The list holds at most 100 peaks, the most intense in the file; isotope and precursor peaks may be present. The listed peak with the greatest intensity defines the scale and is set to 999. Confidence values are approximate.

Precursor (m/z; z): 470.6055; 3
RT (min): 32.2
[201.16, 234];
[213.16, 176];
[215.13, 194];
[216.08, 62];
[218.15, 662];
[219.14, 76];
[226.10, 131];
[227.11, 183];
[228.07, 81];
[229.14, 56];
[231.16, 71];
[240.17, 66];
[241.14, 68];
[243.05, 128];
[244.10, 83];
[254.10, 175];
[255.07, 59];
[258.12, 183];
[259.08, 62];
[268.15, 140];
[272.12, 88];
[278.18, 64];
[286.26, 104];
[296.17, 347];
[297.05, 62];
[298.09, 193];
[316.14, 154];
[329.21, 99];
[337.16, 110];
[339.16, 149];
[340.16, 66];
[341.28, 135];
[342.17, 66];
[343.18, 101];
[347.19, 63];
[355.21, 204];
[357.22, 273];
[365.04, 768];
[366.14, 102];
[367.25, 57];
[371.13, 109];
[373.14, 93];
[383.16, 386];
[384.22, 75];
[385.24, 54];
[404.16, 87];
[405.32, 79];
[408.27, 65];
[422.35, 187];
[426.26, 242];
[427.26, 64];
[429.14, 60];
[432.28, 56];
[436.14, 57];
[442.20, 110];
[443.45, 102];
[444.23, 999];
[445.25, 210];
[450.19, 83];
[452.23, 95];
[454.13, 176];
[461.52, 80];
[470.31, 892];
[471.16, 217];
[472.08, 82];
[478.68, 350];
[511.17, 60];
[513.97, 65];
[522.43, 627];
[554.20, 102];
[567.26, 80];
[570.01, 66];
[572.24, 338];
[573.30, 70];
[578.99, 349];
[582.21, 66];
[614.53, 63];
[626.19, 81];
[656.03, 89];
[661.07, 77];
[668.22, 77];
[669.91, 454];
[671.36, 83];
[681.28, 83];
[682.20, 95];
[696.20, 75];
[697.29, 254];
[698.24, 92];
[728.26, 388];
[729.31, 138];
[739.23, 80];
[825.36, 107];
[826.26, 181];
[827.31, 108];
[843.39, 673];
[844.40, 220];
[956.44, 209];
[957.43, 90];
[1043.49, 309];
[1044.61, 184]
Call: VT[-18.0106]ALSIDGVKPEAK 0.60 or VTALS[-18.0106]IDGVKPEAK 0.25
The doubt is over which residue is modified.
Observed mass: 1408.795 Da
Peak labels (best match): y2 (218.15); a3 (226.10); b3 (254.10); a4 (339.16); y3 (347.19); y7++ (365.04); y8++ (422.35); b5-H2O (436.14); y4 (444.23); y4 isotope (445.25); b5 (454.13); y9++ (478.68); y10++ (522.43); b6 (567.26); y5 (572.24); y5 isotope (573.30); y11++ (578.99); y12++ (614.53); y13++ (656.03); y6 (671.36); y7 (728.26); y7 isotope (729.31); b8 (739.23); y8 (843.39); y8 isotope (844.40); y9 (956.44); y9 isotope (957.43); y10 (1043.49); y10 isotope (1044.61)

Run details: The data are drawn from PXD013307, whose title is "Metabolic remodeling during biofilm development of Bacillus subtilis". Taxonomy: Bacillus subtilis subsp. subtilis NCIB 3610 = ATCC 6051 = DSM 10. Sample conditions: strain: NCIB 3610; material: pellicle biofilm cells; time: 28 h. Digested with trypsin. These are HCD spectra. MS2 resolution: low (0.5 m/z tolerance).